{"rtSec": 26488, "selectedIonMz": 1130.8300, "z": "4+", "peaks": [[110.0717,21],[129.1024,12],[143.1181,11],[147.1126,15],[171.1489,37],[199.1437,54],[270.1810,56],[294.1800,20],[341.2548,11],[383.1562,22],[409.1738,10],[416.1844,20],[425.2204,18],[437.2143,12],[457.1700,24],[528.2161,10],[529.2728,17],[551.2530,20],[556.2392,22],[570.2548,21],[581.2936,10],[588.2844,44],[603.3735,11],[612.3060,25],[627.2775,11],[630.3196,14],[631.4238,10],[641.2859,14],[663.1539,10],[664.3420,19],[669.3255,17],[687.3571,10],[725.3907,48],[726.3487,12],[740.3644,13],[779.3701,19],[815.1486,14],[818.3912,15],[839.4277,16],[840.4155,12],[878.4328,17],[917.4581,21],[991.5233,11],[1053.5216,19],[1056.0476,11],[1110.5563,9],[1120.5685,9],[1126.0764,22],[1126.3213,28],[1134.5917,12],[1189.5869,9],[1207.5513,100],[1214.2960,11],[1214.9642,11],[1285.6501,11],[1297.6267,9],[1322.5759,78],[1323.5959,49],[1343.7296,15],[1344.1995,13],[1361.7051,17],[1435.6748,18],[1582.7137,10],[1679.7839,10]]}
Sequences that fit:
  N[Deamidated]GFGRIGRLVLRAC[Carbamidomethyl]MEKGVKVVAVNDPFIDPEYMVYMFK, probability 60%
  NGFGRIGRLVLRAC[Carbamidomethyl]MEKGVKVVAVN[Deamidated]DPFIDPEYMVYMFK, probability 25%
Source protein: Glyceraldehyde-3-phosphate dehydrogenase, testis-specific (GAPDHS, O14556) | Protein positions: 81-119 | Organism: Homo sapiens | Measured neutral mass: 4519.291 Da
Identified fragments (first sequence): 129.1024 [y_1-H2O], 147.1126 [y_1], 270.1810 [int(VVA)], 294.1800 [y_2], 425.2204 [y_3], 588.2844 [y_4], 687.3571 [y_5], 818.3912 [y_6], 1126.3213 [prec-H2O(4+)], 1207.5513 [y_9], 1322.5759 [y_10], 1679.7839 [y_13]

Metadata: The sample originates from Homo sapiens. Conditions of this sample: material: ejaculated spermatozoa. Which fragmentation method? HCD.